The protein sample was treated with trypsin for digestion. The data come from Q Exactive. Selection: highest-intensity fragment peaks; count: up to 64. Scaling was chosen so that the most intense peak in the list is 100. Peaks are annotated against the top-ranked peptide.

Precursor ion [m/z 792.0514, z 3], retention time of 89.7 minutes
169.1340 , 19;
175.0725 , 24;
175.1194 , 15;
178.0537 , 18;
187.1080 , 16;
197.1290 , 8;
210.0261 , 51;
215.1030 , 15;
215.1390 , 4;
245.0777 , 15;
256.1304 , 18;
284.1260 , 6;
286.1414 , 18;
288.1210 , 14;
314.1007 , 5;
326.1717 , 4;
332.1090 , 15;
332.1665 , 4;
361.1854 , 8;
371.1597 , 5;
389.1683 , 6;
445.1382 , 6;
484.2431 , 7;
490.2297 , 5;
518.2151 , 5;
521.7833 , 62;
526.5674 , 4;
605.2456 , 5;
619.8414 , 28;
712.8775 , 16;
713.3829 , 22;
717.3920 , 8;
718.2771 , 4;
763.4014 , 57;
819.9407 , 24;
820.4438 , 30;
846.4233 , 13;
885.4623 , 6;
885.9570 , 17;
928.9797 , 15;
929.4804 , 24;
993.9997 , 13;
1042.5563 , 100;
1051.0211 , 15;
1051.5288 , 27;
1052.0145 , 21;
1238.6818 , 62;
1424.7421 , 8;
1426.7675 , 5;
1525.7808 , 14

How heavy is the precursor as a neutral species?
2373.132 Da, from (m/z − 1.00728) × 3.

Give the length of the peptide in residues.
Residue count: 22.

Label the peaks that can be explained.
mz,ion
169.13,internal PV-CO
175.07,b2
175.12,y1
187.11,internal SV
197.13,internal PV
215.10,internal VD
215.14,internal IT
245.08,internal DE
256.13,b3-H2O
284.13,internal GEP
286.14,internal VEG
288.12,internal TGE
314.10,internal DES-H2O
326.17,internal EPV
332.11,internal DES
332.17,internal SMI
361.19,y3
371.16,b4-H2O
389.17,b4
490.23,y4
518.22,b5
521.78,y9++
605.25,b6
619.84,y11++
712.88,y13++
713.38,y13++ iso1
717.39,y6
718.28,b7-H2O
763.40,y14++
819.94,y15++
820.44,y15++ iso1
885.46,y16++
928.98,y17++
929.48,y17++ iso1
1042.56,y9
1051.02,y19++
1051.53,y19++ iso1
1238.68,y11
1424.74,y13
1525.78,y14

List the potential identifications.
SSVDESMITGEPVPVEKVEGER (firm)

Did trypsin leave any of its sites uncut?
n = 1; after K17.

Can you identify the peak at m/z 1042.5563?
The peak at m/z 1042.5563 comes from y9, that is, the last 9 residues (PVEKVEGER), charge 1+.

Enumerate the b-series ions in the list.
b2, b4, b5 and b6.

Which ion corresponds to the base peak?
Identity of m/z 1042.5563: y9 - the last 9 residues (PVEKVEGER), charge 1+.